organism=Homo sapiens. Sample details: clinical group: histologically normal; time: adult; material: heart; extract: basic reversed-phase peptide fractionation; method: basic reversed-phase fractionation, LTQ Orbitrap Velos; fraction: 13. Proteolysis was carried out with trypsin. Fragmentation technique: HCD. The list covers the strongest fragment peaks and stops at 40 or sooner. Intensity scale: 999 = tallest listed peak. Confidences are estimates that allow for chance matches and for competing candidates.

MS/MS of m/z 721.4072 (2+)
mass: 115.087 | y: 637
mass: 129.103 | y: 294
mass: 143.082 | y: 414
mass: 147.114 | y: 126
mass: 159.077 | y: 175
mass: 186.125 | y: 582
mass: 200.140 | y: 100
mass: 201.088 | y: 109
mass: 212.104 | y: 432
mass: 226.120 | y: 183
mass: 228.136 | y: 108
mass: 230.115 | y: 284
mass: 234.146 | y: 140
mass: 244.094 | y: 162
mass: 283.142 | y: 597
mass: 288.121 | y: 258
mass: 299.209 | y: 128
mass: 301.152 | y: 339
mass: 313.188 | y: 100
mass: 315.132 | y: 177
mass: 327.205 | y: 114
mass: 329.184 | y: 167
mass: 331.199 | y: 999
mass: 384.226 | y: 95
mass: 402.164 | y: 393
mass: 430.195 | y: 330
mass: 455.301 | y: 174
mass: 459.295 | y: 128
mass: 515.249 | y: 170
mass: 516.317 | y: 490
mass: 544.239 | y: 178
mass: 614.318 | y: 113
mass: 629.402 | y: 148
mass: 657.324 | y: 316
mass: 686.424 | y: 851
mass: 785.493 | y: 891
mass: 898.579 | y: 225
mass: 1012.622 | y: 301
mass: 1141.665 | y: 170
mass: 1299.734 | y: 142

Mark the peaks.
y1 +K = 147.114, y2 +S = 234.146, y3 +P = 331.199, y4 +K = 459.295, y5 +G = 516.317, y6 +I = 629.402, y7 +G = 686.424, y8 +V = 785.493, y9 +I = 898.579, y10 +N = 1012.622, y11 +E = 1141.665, y13 +SA = 1299.734, b1 +[+43.0058]-V = 143.082, b2 +S = 230.115, b3 +A = 301.152, b4 +E = 430.195, b5 +N = 544.239, b6 +I = 657.324, y1-H2O = 129.103, y3-H2O = 313.188, b2-H2O = 212.104, b3-H2O = 283.142, a1 = 115.087, SA internal = 159.077, GK internal = 186.125, NI-CO internal = 200.140, AE internal = 201.088, NI internal = 228.136, EN internal = 244.094, SAE internal = 288.121, IGK internal = 299.209, AEN internal = 315.132, NIV internal = 327.205, NIVG internal = 384.226, SAEN internal = 402.164

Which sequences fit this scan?
1. [+43.0058]-VSAENIVGIGKPSK | 0.99

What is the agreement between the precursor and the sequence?
Taking 721.4041 as the calculated m/z, the error equals +4.3 ppm.

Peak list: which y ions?
y1, y2, y3, y4, y5, y6, y7, y8, y9, y10, y11 and y13.

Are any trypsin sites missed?
Zero missed sites.